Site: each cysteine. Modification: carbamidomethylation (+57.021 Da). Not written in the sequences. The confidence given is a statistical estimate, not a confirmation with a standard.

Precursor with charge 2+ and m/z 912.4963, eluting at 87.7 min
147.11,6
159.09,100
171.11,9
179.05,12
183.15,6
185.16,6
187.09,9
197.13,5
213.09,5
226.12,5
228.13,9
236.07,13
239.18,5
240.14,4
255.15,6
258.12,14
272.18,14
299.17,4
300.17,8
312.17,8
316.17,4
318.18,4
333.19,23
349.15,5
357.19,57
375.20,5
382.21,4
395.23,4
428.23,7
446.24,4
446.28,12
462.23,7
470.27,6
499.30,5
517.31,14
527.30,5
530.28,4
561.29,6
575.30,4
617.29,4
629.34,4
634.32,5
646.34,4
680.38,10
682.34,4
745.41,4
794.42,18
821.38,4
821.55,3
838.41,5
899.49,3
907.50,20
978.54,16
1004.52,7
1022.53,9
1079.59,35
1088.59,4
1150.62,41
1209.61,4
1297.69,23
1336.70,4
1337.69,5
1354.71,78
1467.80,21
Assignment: VAWLGFATALNYAIWK
Estimated confidence: 99%
Modified residues: none | Precursor error: +0.6 ppm | Share of listed intensity explained: 77% | Bonds covered: 14 of 15 | Protein: GH02075p (Tspo, Q9VPR1) | Position in protein: 147-162 | Organism: Drosophila melanogaster | Termini: one end was not made by the enzyme | Order taken from the database: V1-A2
Assignments: 147.11: y1; 159.09: immonium W; 171.11: b2; 228.13: int. LN; 258.12: int. AW; 272.18: int. WL-CO; 299.17: int. ALN; 300.17: int. WL; 316.17: y2-NH3; 318.18: int. LGF; 333.19: y2; 349.15: int. NYA; 357.19: b3; 428.23: int. AWLG; 446.28: y3; 462.23: int. ALNY; 470.27: b4; 499.30: y4-H2O; 517.31: y4; 527.30: b5; 680.38: y5; 745.41: b7; 794.42: y6; 907.50: y7; 978.54: y8; 1079.59: y9; 1150.62: y10; 1297.69: y11; 1336.70: y12-H2O; 1337.69: y12-NH3; 1354.71: y12; 1467.80: y13

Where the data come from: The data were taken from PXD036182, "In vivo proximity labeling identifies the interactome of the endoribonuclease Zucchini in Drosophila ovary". The sample comes from Drosophila melanogaster. TurboID proximity labeling in Drosophila ovaries was used to map the proximal proteome of the piRNA biogenesis endoribonuclease Zucchini (Zuc). Biotinylated peptides from ovaries expressing Zuc-TurboID were compared with a control TurboID construct, here a nuclear export signal (NES) TurboID. The sample: material: ovary; genotype: transgenic Zucchini-TurboID; treatment: bait: Zucchini-TurboID; extract: streptavidin-enriched biotinylated peptides. The proteins had been digested by trypsin. Recorded with HCD fragmentation (instrument: Orbitrap Eclipse).